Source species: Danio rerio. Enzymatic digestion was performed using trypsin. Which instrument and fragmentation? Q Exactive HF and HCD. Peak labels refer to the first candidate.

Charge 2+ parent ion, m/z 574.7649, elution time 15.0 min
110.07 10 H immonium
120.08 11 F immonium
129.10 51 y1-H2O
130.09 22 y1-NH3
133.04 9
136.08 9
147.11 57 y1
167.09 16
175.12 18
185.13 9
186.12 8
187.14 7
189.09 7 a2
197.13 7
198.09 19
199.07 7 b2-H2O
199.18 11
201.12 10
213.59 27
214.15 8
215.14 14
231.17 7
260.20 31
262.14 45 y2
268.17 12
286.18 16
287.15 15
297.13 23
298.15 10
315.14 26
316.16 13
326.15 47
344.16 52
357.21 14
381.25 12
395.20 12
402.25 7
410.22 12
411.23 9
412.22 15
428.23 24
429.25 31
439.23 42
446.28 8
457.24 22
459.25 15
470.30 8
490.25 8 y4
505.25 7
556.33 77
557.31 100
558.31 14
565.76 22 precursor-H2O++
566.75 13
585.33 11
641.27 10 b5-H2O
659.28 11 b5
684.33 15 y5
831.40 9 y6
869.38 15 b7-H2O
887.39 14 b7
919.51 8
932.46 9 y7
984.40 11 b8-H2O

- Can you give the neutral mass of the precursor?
  1147.515 Da; that is (m/z − 1.00728) times 2.

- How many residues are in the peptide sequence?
  Residue count: 9.

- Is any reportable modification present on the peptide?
  Yes. Modification entry: carbamidomethylation on H5.

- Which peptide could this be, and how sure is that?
  ESTFH(+57.02)IDDK [90%]